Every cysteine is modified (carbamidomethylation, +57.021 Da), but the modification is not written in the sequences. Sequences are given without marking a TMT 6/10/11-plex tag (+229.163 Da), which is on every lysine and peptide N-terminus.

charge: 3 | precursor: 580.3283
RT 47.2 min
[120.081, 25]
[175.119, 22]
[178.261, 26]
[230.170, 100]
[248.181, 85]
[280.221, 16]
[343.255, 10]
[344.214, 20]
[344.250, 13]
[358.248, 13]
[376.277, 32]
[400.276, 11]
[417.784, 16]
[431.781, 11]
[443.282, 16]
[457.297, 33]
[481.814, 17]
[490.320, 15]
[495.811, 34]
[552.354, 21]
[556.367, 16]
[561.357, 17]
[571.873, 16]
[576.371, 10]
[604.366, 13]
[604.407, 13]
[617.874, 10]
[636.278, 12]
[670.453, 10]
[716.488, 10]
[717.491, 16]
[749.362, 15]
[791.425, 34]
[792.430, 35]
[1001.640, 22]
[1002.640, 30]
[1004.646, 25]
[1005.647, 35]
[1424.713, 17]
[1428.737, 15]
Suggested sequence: KQFQLMENSR (secure, 99%)
Theoretical neutral mass: 1737.9602 Da
Bonds covered: 6 of 9
Observed mass: 1737.963 Da
Order not shown by the fragments: K1-Q2, E7-S9
Assigned peaks: imm(F) at 120.081, y1 at 175.119, intact tag at 230.170, b2^2 at 358.248, b3^2 at 431.781, b4^2 at 495.811, b5^2 at 552.354, b6^2 at 617.874, y5 at 636.278, y6 at 749.362

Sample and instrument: The sample originates from Cricetulus griseus. Sample conditions: tmt channels: CHO-K1-IgG cells, CHL-YN-IgG cells, lung tissue (triplicates); fraction: 24. Enzyme used for proteolysis: trypsin. Instrument: Orbitrap Fusion Lumos (fragmentation by HCD).